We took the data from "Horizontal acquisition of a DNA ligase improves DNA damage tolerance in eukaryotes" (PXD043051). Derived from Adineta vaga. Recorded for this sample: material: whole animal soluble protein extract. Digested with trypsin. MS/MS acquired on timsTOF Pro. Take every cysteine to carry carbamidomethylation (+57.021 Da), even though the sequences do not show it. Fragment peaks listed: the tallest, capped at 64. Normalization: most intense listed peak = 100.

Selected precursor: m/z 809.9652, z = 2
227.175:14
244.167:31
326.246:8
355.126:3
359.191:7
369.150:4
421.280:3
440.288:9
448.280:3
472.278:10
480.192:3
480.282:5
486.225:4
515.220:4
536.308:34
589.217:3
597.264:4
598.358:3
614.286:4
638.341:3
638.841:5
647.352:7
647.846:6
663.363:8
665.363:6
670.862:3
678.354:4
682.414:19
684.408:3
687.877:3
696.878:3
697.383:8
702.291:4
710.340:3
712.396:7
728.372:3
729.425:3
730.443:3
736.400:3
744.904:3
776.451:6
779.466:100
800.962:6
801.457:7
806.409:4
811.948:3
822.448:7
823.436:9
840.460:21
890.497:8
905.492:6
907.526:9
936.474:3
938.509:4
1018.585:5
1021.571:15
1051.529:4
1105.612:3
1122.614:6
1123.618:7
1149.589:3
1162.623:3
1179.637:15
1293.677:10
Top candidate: LLVNGTNQPPIIDPK
Probability correct: 99%
Precursor error: +4.2 ppm | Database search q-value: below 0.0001 | Stretches of unproven order: P10-I11, P14-K15
Marked peaks:
b2 227.175
y2 244.167
b3 326.246
y3 359.191
internal PPII 421.280
b4 440.288
y4 472.278
b5-NH3 480.282
internal PPIID 536.308
b6 598.358
y12-H2O++ 638.341
y12++ 647.352
y6 682.414
a7 684.408
y13-H2O++ 687.877
y13++ 696.878
b7 712.396
y14-NH3++ 744.904
y7 779.466
prec-H2O++ 800.962
prec-NH3++ 801.457
b8-H2O 822.448
b8-NH3 823.436
b8 840.460
y8-NH3 890.497
y8 907.526
y9 1021.571
y10 1122.614
y10 M+1 1123.618
y11-NH3 1162.623
y11 1179.637
y12 1293.677